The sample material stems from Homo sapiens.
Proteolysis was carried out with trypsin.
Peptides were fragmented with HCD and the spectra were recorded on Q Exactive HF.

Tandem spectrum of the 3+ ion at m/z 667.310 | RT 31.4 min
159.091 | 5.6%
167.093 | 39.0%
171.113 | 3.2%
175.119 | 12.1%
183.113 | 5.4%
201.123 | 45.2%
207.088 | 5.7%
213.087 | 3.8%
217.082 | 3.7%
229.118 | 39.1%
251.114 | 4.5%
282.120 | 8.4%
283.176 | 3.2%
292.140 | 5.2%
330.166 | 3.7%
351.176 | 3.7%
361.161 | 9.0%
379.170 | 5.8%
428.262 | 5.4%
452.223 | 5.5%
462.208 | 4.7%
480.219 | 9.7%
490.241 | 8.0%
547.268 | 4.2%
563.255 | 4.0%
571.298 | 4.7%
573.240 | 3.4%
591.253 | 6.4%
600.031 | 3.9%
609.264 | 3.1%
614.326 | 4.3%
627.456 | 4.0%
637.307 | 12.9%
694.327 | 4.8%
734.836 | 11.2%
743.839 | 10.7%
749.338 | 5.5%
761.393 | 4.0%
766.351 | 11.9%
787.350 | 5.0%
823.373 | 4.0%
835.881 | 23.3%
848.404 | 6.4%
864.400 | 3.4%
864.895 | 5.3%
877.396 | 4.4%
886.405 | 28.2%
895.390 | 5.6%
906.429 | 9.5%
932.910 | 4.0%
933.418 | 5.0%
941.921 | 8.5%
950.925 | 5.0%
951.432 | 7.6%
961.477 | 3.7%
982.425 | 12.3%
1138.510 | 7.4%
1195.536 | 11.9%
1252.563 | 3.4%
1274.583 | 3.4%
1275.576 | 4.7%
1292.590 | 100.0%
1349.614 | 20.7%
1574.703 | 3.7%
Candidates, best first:
- VETPSH(cam)PGGVSEEFWER | 75%
Fragment annotation: imm. W 159.091, y1 175.119, a2 201.123, internal SE 217.082, b2 229.118, internal SH(cam) 282.120, internal H(cam)P 292.140, b3 330.166, internal PSH(cam)-H2O 361.161, internal PSH(cam) 379.170, internal TPSH(cam) 480.219, y3 490.241, y4 637.307, y12-H2O^2 734.836, y12^2 743.839, y5 766.351, y13^2 787.350, y14^2 835.881, y15^2 886.405, y6 895.390, y16-H2O^2 941.921, y16^2 950.925, y16^2 iso1 951.432, y7 982.425, y9 1138.510, y10 1195.536, y11-H2O 1274.583, y11-H2O iso1 1275.576, y11 1292.590